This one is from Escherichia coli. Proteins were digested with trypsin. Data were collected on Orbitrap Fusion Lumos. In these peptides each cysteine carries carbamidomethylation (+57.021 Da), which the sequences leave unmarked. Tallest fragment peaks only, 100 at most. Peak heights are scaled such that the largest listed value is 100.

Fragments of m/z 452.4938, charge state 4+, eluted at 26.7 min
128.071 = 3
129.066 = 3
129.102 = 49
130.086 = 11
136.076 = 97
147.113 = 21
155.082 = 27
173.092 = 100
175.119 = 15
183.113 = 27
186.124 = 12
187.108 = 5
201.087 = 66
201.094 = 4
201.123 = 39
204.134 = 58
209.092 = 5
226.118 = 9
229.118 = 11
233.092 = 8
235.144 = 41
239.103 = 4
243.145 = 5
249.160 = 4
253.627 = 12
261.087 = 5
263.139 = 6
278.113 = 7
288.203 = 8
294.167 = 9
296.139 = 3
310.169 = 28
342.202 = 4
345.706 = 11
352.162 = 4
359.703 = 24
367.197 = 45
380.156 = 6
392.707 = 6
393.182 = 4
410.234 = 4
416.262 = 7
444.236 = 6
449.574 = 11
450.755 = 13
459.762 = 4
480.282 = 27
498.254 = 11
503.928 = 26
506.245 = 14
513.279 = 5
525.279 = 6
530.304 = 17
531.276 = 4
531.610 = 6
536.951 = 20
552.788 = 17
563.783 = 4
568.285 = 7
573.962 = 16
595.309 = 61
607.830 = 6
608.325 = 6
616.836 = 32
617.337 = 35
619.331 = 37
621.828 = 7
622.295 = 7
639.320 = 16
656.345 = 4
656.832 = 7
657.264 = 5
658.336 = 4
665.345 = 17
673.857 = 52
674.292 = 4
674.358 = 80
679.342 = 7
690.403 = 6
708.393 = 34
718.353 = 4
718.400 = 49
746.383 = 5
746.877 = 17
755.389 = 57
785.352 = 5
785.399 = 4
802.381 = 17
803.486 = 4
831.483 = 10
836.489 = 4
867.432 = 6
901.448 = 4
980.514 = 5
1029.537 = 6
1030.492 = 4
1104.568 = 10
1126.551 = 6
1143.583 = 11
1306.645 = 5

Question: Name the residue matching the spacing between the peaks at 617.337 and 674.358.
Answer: The step is 57.021; glycine (G) has residue mass 57.021 and matches it.

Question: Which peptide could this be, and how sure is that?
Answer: RHPDLVISSQGSNQLR (prob. 0.99)

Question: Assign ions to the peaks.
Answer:
674.358: y6
718.400: b6
619.331: b5
617.337: y5
310.169: b5^2+
359.703: b6^2+
530.304: y4
175.119: y1
506.245: b4
450.755: b8-H2O^2+
253.627: b4^2+
831.483: b7
294.167: b2
288.203: y2
416.262: y3
392.707: y7-H2O^2+
690.403: a6
187.108: b3-H2O^2+
513.279: y4-NH3
803.486: a7
656.345: y6-H2O
459.762: b8^2+

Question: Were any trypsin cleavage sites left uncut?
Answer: The peptide has 1, after R1.

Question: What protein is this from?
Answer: Protein translocase subunit SecD (secD, P0AG91), residues 196 to 211.

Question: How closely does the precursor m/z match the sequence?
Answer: Compared with the calculated m/z (452.4947), the error amounts to -2.0 ppm.